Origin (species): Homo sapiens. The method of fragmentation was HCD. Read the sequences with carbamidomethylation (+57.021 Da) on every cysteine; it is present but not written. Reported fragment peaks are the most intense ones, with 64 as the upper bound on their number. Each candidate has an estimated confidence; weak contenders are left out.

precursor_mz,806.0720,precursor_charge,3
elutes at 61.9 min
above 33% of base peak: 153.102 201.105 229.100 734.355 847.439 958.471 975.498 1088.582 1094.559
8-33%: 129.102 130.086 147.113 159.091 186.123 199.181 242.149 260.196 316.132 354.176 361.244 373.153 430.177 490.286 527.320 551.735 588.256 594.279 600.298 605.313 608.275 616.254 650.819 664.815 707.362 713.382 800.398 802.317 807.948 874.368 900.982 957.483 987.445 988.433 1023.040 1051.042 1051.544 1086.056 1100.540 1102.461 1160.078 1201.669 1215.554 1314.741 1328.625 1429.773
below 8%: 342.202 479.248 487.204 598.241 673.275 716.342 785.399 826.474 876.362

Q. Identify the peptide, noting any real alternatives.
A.
1) PMSGGWGEGKDLLLQLEDETLK (prob. 0.99)

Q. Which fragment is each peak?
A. 129.10 [y1-H2O], 130.09 [y1-NH3], 147.11 [y1], 159.09 [W immonium], 186.12 [GK internal], 201.11 [a2], 229.10 [b2], 242.15 [LQ internal], 260.20 [y2], 316.13 [b3], 342.20 [DLL internal], 361.24 [y3], 373.15 [b4], 430.18 [b5], 479.25 [y8-H2O^2], 487.20 [LEDE internal], 490.29 [y4], 551.74 [b11^2], 588.26 [a6], 598.24 [b6-H2O], 605.31 [y5], 608.28 [b12^2], 616.25 [b6], 664.82 [b13^2], 673.28 [b7], 716.34 [y6-H2O], 734.36 [y6], 800.40 [precursor-NH3^3], 802.32 [b8], 807.95 [y14^2], 847.44 [y7], 900.98 [y16^2], 957.48 [y8-H2O], 958.47 [y8-NH3], 975.50 [y8], 1051.04 [y19^2], 1051.54 [y19^2 isotope], 1088.58 [y9], 1094.56 [y20^2], 1102.46 [b11], 1160.08 [y21^2], 1201.67 [y10], 1215.55 [b12], 1314.74 [y11], 1328.63 [b13], 1429.77 [y12]

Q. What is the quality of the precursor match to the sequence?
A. Against the calculated m/z of 806.0737, the error is -2.1 ppm.